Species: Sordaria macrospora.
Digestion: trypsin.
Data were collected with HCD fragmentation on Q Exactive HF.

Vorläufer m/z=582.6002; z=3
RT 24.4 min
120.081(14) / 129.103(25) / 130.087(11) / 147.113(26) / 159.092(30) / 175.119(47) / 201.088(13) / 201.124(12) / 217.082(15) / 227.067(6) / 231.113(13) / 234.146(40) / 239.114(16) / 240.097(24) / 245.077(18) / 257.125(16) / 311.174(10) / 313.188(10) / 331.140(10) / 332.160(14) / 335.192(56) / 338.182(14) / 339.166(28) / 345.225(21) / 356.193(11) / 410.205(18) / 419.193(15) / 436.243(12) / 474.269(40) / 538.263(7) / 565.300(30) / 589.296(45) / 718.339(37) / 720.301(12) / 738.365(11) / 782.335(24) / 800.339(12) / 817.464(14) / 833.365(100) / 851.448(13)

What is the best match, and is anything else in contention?
QQVAEEDIDEDEAVR
Estimated probability: 0.99
Other contenders: none in contention

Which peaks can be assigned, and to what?
y1 175.119 | internal-AE 201.088 | internal-ED-CO 217.082 | internal-ED-H2O 227.067 | b2-H2O 239.114 | b2-NH3 240.097 | internal-ED 245.077 | b2 257.125 | b3-H2O 338.182 | b3-NH3 339.166 | y3 345.225 | b3 356.193 | b4-NH3 410.205 | y4 474.269 | b5-H2O 538.263 | y5 589.296 | y6 718.339 | b7-H2O 782.335 | b7 800.339 | y7 833.365

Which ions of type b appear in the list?
b2, b3 and b7.

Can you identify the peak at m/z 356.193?
m/z 356.193 represents b3, namely the first 3 residues (QQV), charge 1+.

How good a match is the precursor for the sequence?
m/z (calc) = 582.5990; error = +2.1 ppm.